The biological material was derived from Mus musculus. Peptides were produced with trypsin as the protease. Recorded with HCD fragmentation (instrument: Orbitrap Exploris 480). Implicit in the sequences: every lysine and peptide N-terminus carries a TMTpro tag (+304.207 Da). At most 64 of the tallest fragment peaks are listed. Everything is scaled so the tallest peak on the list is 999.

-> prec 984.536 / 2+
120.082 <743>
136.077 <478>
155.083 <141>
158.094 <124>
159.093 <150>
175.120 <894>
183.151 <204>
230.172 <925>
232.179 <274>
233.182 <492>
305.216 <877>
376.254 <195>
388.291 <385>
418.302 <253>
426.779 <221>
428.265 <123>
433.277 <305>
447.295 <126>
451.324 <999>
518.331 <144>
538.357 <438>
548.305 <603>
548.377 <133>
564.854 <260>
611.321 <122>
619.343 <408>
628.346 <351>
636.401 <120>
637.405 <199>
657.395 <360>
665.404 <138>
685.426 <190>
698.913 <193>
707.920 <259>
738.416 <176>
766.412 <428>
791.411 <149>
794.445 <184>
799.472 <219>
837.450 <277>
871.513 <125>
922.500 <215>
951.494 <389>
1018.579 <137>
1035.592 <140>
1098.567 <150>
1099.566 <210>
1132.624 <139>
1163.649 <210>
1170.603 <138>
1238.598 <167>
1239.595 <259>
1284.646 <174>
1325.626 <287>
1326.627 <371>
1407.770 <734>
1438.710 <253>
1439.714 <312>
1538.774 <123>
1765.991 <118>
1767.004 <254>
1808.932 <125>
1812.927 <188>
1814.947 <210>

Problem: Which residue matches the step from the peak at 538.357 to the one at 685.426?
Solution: With a residue mass of 147.068, phenylalanine (F) matches the gap of 147.069.

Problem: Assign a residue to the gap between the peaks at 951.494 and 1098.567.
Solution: The residue matching the gap of 147.073 is phenylalanine (F), residue mass 147.068.

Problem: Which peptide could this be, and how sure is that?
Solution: QDAFANFANFSK [very high]

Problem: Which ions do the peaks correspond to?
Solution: y1 451.324 | tag ion 305.216 | imm(F) 120.082 | b2 548.305 | y2 538.357 | b4 766.412 | b3 619.343 | b6 951.494 | b1 433.277 | b5 837.450 | y4 799.472 | y3 685.426 | a4 738.416 | b7 1098.567

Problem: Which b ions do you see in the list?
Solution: b1, b2, b3, b4, b5, b6 and b7.

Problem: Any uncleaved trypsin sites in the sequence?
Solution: Zero missed sites.